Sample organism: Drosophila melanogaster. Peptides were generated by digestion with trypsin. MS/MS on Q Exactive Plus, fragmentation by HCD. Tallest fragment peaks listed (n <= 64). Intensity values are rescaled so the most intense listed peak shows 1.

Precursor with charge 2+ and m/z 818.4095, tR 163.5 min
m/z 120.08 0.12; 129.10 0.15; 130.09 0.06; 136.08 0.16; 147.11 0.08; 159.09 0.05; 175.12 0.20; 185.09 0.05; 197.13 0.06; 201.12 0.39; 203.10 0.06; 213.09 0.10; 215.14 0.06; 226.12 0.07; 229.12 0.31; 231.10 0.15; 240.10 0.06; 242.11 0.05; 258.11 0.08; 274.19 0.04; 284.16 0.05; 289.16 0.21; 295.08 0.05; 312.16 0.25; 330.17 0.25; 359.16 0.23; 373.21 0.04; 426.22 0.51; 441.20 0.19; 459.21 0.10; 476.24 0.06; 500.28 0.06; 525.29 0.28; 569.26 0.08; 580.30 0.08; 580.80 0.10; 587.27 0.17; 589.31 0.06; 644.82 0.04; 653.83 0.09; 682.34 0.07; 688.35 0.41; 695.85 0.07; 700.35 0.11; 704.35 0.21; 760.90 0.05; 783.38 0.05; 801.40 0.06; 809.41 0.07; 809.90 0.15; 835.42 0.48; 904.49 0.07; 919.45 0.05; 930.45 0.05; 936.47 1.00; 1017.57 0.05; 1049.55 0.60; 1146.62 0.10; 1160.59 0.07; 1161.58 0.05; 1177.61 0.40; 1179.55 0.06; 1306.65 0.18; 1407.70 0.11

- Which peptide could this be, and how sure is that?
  {"DLTEQLTFYVHNR": 0.99}

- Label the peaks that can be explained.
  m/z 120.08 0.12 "imm. F"; 129.10 0.15 "n/a"; 130.09 0.06 "n/a"; 136.08 0.16 "imm. Y"; 147.11 0.08 "n/a"; 159.09 0.05 "n/a"; 175.12 0.20 "y1"; 185.09 0.05 "n/a"; 197.13 0.06 "internal-LT-H2O"; 201.12 0.39 "a2"; 203.10 0.06 "internal-TE-CO"; 213.09 0.10 "internal-TE-H2O"; 215.14 0.06 "internal-LT"; 226.12 0.07 "n/a"; 229.12 0.31 "b2"; 231.10 0.15 "internal-TE"; 240.10 0.06 "internal-EQ-H2O"; 242.11 0.05 "n/a"; 258.11 0.08 "internal-EQ"; 274.19 0.04 "n/a"; 284.16 0.05 "n/a"; 289.16 0.21 "y2"; 295.08 0.05 "n/a"; 312.16 0.25 "b3-H2O"; 330.17 0.25 "b3"; 359.16 0.23 "internal-TEQ"; 373.21 0.04 "n/a"; 426.22 0.51 "y3"; 441.20 0.19 "b4-H2O"; 459.21 0.10 "b4"; 476.24 0.06 "n/a"; 500.28 0.06 "n/a"; 525.29 0.28 "y4"; 569.26 0.08 "b5-H2O"; 580.30 0.08 "y9-H2O++"; 580.80 0.10 "y9-NH3++"; 587.27 0.17 "b5"; 589.31 0.06 "y9++"; 644.82 0.04 "y10-H2O++"; 653.83 0.09 "y10++"; 682.34 0.07 "b6-H2O"; 688.35 0.41 "y5"; 695.85 0.07 "y11-NH3++"; 700.35 0.11 "b6"; 704.35 0.21 "y11++"; 760.90 0.05 "y12++"; 783.38 0.05 "b7-H2O"; 801.40 0.06 "b7"; 809.41 0.07 "parent-H2O++"; 809.90 0.15 "parent-NH3++"; 835.42 0.48 "y6"; 904.49 0.07 "n/a"; 919.45 0.05 "y7-NH3"; 930.45 0.05 "b8-H2O"; 936.47 1.00 "y7"; 1017.57 0.05 "n/a"; 1049.55 0.60 "y8"; 1146.62 0.10 "n/a"; 1160.59 0.07 "y9-NH3"; 1161.58 0.05 "n/a"; 1177.61 0.40 "y9"; 1179.55 0.06 "n/a"; 1306.65 0.18 "y10"; 1407.70 0.11 "y11"

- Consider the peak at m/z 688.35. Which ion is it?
  The signal at m/z 688.35 corresponds to y5, namely the last 5 residues (YVHNR), charge 1+.